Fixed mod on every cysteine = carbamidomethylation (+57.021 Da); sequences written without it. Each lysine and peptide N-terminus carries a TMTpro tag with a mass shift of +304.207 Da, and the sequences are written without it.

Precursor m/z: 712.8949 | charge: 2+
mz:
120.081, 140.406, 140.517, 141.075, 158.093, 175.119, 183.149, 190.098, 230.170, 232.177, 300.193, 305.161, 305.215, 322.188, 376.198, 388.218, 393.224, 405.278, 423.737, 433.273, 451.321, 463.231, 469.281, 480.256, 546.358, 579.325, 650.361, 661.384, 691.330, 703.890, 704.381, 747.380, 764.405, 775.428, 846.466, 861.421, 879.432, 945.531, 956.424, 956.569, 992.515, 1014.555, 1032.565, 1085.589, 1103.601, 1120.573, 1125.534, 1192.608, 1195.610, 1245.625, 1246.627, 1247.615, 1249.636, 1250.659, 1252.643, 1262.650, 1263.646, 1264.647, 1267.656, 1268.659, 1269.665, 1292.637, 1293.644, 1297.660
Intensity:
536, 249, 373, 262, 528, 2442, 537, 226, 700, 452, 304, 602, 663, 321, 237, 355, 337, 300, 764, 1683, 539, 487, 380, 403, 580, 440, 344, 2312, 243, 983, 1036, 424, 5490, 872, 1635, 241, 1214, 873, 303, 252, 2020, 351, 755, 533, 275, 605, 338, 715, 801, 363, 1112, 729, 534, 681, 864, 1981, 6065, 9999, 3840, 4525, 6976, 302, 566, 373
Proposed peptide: QLDNAVSAFR [99%]
Monoisotopic mass: 1423.7744 Da
Matched intensity: 39%
Bonds covered: 9 of 9
Protein match: Trafficking protein particle complex 8 (Trappc8, A0A286YCX6)
Protein positions: 616-625
Measured neutral mass: 1423.775 Da
Stretches of unproven order: none
Marked peaks: 120.081 = imm F, 158.093 = y1-17, 175.119 = y1, 305.161 = y2-17, 305.215 = cleaved tag, 322.188 = y2, 376.198 = y3-17, 393.224 = y3, 405.278 = a1, 433.273 = b1, 463.231 = y4-17, 480.256 = y4, 546.358 = b2, 579.325 = y5, 650.361 = y6, 661.384 = b3, 703.890 = precursor-18^2, 704.381 = precursor-17^2, 747.380 = y7-17, 764.405 = y7, 775.428 = b4, 846.466 = b5, 861.421 = y8-18, 879.432 = y8, 945.531 = b6, 992.515 = y9, 1014.555 = b7-18, 1032.565 = b7, 1085.589 = b8-18, 1103.601 = b8, 1250.659 = b9

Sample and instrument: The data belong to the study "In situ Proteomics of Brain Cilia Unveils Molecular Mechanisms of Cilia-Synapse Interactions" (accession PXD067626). Derived from Mus musculus. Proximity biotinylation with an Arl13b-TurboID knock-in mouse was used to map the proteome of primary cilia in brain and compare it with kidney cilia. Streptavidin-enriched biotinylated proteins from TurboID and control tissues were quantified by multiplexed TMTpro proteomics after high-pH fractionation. Sample details: extract: streptavidin-enriched biotinylated proteins; fraction: fraction 6. The protein sample was treated with trypsin for digestion. Which fragmentation method? HCD.